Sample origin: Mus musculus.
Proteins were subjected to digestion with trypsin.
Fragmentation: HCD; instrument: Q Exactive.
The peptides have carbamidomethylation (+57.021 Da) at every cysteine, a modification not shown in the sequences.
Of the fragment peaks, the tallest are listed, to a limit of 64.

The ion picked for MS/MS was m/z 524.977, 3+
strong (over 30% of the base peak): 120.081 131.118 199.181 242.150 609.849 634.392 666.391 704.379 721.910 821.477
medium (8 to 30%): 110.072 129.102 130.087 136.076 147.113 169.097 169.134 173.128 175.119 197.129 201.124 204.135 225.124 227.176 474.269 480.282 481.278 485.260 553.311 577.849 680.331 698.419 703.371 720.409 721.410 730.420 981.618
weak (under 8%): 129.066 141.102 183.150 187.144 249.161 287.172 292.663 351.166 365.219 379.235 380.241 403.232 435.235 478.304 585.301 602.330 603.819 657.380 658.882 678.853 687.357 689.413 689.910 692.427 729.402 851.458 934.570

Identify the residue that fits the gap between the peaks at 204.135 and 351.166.
The two peaks differ by 147.031; this matches methionine (M) with oxidation, residue mass 147.035.

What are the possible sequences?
{"IQLLGRLVSLEM[Oxidation]GK": "high"}

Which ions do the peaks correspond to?
- 129.102: y1-H2O
- 130.087: y1-NH3
- 147.113: y1
- 204.135: y2
- 225.124: b2-NH3
- 242.150: b2
- 287.172: y3-CH4SO
- 351.166: y3
- 553.311: y10^2+
- 577.849: y11-CH4SO^2+
- 609.849: y11^2+
- 634.392: y12-CH4SO^2+
- 657.380: y12-H2O^2+
- 666.391: y12^2+
- 680.331: y6
- 698.419: y13-CH4SO^2+
- 721.410: y13-H2O^2+
- 721.910: y13-NH3^2+
- 730.420: y13^2+

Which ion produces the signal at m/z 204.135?
m/z 204.135 is due to y2, that is, the last 2 residues (GK), charge 1+.

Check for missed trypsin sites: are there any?
Number missed: 1, directly after R6.